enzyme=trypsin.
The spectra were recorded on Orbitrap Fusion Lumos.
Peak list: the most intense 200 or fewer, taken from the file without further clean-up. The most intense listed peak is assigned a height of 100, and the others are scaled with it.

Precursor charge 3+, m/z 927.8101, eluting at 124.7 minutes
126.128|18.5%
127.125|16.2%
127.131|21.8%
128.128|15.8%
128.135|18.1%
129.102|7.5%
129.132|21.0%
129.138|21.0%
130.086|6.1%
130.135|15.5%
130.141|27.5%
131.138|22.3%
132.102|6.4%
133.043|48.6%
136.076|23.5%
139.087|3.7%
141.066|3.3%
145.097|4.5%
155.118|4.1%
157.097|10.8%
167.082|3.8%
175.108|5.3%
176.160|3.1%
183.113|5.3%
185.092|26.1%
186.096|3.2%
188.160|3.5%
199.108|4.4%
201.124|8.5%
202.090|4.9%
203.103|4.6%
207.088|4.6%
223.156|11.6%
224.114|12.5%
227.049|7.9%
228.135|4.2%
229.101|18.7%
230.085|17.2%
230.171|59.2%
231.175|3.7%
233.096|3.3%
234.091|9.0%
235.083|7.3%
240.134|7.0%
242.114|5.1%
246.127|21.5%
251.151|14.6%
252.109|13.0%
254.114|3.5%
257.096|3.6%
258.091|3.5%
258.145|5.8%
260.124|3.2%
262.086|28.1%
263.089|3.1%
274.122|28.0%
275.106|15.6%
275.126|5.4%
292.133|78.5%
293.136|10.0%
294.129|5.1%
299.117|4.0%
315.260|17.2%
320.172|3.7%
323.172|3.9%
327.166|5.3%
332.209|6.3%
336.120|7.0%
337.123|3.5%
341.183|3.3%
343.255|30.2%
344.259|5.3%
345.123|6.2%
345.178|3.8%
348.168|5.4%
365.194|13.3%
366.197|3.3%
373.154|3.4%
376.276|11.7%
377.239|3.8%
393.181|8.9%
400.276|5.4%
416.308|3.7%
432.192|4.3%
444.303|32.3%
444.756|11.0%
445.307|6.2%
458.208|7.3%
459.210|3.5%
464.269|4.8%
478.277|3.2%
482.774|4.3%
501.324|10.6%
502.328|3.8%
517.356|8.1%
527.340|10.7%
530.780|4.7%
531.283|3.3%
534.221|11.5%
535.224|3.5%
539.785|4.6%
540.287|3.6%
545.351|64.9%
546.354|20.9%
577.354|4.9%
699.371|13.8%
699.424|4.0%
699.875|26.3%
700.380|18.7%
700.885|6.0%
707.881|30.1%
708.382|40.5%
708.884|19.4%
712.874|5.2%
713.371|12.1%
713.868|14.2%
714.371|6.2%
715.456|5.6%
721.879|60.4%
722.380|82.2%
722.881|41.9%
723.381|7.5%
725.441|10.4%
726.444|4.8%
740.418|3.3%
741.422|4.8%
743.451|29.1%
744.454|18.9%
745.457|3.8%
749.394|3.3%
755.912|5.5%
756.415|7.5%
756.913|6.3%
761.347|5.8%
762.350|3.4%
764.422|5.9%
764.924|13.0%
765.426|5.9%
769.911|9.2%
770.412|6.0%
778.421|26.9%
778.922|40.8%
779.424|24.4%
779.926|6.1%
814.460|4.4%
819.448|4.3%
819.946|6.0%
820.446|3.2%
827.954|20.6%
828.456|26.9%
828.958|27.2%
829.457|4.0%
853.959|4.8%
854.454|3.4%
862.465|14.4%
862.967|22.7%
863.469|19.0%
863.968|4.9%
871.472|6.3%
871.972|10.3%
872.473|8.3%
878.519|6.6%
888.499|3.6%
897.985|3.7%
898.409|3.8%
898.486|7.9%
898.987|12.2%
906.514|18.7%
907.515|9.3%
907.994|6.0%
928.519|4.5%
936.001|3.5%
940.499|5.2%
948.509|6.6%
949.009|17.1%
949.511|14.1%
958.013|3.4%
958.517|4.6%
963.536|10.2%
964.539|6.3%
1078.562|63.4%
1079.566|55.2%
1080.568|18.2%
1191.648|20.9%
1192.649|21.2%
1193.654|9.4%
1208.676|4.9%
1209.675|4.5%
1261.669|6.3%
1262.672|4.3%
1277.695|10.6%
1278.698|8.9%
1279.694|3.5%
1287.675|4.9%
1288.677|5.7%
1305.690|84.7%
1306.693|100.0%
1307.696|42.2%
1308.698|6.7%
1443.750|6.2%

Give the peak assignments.
132.102: y1 +L
292.133: y2 +C(+57.02)
393.181: y3 +T
343.255: b1 +(+229.16)-L
444.303: b2 +T
545.351: b3 +T
743.451: b5 +PT
906.514: b6 +Y
963.536: b7 +G
1078.562: b8 +D
1191.648: b9 +L
1305.690: b10 +N
721.879: b11²⁺ +H
778.421: b12²⁺ +L
827.954: b13²⁺ +V
871.472: b14²⁺ +S
274.122: y2-H2O
527.340: b3-H2O
725.441: b5-H2O
888.499: b6-H2O
1287.675: b10-H2O
712.874: b11-H2O²⁺
713.371: b11-NH3²⁺
769.911: b12-NH3²⁺
819.448: b13-NH3²⁺
862.465: b14-H2O²⁺
897.985: b15-H2O²⁺
948.509: b16-H2O²⁺
949.009: b16-NH3²⁺
315.260: a1
416.308: a2
517.356: a3
715.456: a5
878.519: a6
1277.695: a10
129.102: internal-GV-CO
157.097: internal-GV
175.108: internal-TT-CO
183.113: internal-VT-H2O
185.092: internal-TT-H2O
199.108: internal-TP
201.124: internal-VT
203.103: internal-TT
223.156: internal-HL-CO
224.114: internal-NH-CO
228.135: internal-LN
233.096: internal-TM
234.091: internal-TC(+57.02)-CO
240.134: internal-VSA-H2O
242.114: internal-SAT-H2O
251.151: internal-HL
252.109: internal-NH
258.145: internal-VSA
260.124: internal-SAT
262.086: internal-TC(+57.02)
336.120: internal-YGD
345.178: internal-SGVT
365.194: internal-LNH
478.277: internal-LNHL
534.221: internal-PTYGD
133.043: imm. C(cam)
136.076: imm. Y
230.171: whole tag
126.128: reporter
127.125: reporter
127.131: reporter
128.128: reporter
128.135: reporter
129.132: reporter
129.138: reporter
130.135: reporter
130.141: reporter
131.138: reporter
186.096: internal-TT-H2O iso1
231.175: whole tag iso1
263.089: internal-TC(+57.02) iso1
275.126: y2-H2O iso1
293.136: y2 iso1
337.123: internal-YGD iso1
344.259: b1 iso1
366.197: internal-LNH iso1
445.307: b2 iso1
535.224: internal-PTYGD iso1
546.354: b3 iso1
713.868: b11-NH3²⁺ iso1
714.371: b11-NH3²⁺ iso2
722.380: b11²⁺ iso1
722.881: b11²⁺ iso2
723.381: b11²⁺ iso3
726.444: b5-H2O iso1
744.454: b5 iso1
745.457: b5 iso2
770.412: b12-NH3²⁺ iso1
778.922: b12²⁺ iso1
779.424: b12²⁺ iso2
779.926: b12²⁺ iso3
819.946: b13-NH3²⁺ iso1
820.446: b13-NH3²⁺ iso2
828.456: b13²⁺ iso1
828.958: b13²⁺ iso2
829.457: b13²⁺ iso3
862.967: b14-H2O²⁺ iso1
863.469: b14-H2O²⁺ iso2
863.968: b14-H2O²⁺ iso3
871.972: b14²⁺ iso1
872.473: b14²⁺ iso2
907.515: b6 iso1
949.511: b16-NH3²⁺ iso1
964.539: b7 iso1
1079.566: b8 iso1
1080.568: b8 iso2
1192.649: b9 iso1
1193.654: b9 iso2
1278.698: a10 iso1
1279.694: a10 iso2
1288.677: b10-H2O iso1
1306.693: b10 iso1
1307.696: b10 iso2
1308.698: b10 iso3

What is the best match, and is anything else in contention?
(+229.16)-LTTPTYGDLNHLVSATMSGVTTC(+57.02)L
Match probability: 0.99